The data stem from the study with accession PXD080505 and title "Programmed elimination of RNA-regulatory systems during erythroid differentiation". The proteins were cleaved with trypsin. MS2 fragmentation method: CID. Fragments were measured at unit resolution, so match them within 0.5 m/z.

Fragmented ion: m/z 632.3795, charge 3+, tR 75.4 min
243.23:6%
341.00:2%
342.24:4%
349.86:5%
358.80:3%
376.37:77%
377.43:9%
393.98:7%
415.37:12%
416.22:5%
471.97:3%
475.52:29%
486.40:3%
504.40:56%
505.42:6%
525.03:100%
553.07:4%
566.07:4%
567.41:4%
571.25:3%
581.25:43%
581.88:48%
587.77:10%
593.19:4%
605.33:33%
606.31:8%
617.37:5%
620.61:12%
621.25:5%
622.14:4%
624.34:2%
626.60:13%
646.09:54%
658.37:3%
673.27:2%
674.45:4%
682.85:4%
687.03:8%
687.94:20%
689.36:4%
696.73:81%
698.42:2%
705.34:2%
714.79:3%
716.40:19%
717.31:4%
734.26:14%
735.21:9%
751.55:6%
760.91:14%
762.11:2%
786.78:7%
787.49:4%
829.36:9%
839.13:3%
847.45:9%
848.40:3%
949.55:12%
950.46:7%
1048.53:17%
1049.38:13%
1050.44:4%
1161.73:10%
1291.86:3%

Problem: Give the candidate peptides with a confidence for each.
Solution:
#1 [+229.1629]-TATGLLYVIETQK[+229.1629] (0.99)

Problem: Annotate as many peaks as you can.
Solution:
m/z 376.37: y1
m/z 504.40: y2
m/z 605.33: y3
m/z 734.26: y4
m/z 847.45: y5
m/z 673.27: b5
m/z 393.98: b6(2+)
m/z 949.55: b7
m/z 475.52: b7(2+)
m/z 1048.53: b8
m/z 525.03: b8(2+)
m/z 1161.73: b9
m/z 581.25: b9(2+)
m/z 646.09: b10(2+)
m/z 760.91: b12(2+)
m/z 716.40: y4-H2O
m/z 829.36: y5-H2O
m/z 751.55: b12-H2O(2+)
m/z 696.73: b11(2+) or y10(2+)
m/z 626.60: prec-H2O(3+)
m/z 377.43: y1 13C
m/z 505.42: y2 13C
m/z 606.31: y3 13C
m/z 717.31: y4-H2O 13C
m/z 735.21: y4 13C
m/z 848.40: y5 13C
m/z 950.46: b7 13C
m/z 1049.38: b8 13C

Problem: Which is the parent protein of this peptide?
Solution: Intermembrane lipid transfer protein VPS13A (Vps13a, Q5H8C4, Mus musculus), residues 629 to 641.

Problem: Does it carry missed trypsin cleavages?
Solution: Missed sites: 0.

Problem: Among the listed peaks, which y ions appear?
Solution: y1, y2, y3, y4 and y5.